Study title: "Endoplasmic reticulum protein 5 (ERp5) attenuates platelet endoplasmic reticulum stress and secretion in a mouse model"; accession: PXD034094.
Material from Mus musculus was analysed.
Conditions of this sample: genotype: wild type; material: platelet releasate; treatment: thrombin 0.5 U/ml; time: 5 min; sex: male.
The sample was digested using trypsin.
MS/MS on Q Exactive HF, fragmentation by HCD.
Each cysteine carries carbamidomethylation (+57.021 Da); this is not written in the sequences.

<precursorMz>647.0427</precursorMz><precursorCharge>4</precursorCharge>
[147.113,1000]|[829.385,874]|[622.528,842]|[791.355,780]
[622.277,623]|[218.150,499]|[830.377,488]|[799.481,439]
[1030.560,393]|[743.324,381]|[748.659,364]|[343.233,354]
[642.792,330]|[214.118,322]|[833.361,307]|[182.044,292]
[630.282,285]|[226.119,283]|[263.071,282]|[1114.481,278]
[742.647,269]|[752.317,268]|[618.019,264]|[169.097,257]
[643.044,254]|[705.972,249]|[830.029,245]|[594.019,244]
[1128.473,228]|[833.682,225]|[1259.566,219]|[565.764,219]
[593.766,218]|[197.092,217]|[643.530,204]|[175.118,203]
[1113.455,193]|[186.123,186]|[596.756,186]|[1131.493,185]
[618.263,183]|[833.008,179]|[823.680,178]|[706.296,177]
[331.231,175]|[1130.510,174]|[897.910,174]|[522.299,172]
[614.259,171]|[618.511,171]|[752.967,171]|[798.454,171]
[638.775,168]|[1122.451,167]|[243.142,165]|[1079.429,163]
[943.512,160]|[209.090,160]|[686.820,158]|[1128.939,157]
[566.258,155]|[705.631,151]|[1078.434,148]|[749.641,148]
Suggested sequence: VNKECCHGDLLECAD(-18.01)DRAELAK
Match probability: 35%
Alternatives: VNKECCHGDLLECADD(-18.01)RAELAK 30%; VNKECCHGDLLECADDRAE(-18.01)LAK 20%
The doubt is over which residue is modified.
Fragment assignments for the leading candidate: 147.113 -> y1, 186.123 -> a2, 197.092 -> b2-NH3, 214.118 -> b2, 218.150 -> y2, 331.231 -> y3, 565.764 -> y10(2+), 593.766 -> y20(4+), 594.019 -> y20(4+) iso1, 614.259 -> b5-NH3, 622.277 -> y21(4+), 622.528 -> y21(4+) iso1, 630.282 -> y11(2+), 642.792 -> p-NH3(4+), 643.044 -> p-NH3(4+) iso1, 686.820 -> y12(2+), 705.631 -> y18(3+), 748.659 -> y19(3+), 752.317 -> b19(3+), 791.355 -> y20(3+), 829.385 -> y15(2+), 897.910 -> y16(2+), 1113.455 -> y19-H2O(2+), 1130.510 -> y10, 1259.566 -> y11